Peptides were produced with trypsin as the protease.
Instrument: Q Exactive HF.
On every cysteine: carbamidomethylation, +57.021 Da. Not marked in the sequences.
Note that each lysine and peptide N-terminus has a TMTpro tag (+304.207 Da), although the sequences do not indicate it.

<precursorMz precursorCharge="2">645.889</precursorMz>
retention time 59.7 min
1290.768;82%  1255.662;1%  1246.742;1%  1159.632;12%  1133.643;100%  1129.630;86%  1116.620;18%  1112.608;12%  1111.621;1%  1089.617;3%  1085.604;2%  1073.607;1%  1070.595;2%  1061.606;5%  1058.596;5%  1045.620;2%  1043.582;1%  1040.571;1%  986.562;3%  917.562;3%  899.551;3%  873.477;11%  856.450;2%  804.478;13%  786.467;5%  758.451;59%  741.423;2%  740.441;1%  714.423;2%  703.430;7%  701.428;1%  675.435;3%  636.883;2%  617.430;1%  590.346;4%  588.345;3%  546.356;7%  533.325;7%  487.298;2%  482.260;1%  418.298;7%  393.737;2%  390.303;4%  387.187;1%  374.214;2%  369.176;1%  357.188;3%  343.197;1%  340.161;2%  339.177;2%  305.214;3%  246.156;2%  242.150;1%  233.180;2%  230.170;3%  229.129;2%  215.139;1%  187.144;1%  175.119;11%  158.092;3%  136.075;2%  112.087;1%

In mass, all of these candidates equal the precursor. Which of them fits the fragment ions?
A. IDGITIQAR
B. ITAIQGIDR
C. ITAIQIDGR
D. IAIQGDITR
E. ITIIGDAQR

Select A (IDGITIQAR). Counting the matched b and y ions gives 15 for A, 3 for B, 3 for C, 3 for D and 5 for E.

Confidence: firm
Fragment matches: 175.119 [y1]; 246.156 [y2]; 374.214 [y3]; 487.298 [y4]; 588.345 [y5]; 701.428 [y6]; 758.451 [y7]; 873.477 [y8]; 418.298 [b1]; 533.325 [b2]; 590.346 [b3]; 703.430 [b4]; 804.478 [b5]; 917.562 [b6]; 1045.620 [b7]; 158.092 [y1-17]; 229.129 [y2-17]; 357.188 [y3-17]; 740.441 [y7-18]; 741.423 [y7-17]; 856.450 [y8-17]; 786.467 [b5-18]; 899.551 [b6-18]; 390.303 [a1]; 675.435 [a4]; 636.883 [precursor-18^2]; 1290.768 [precursor]; 343.197 [internal-TIQ]; 387.187 [internal-DGIT]; 112.087 [imm. R-17]; 305.214 [whole tag]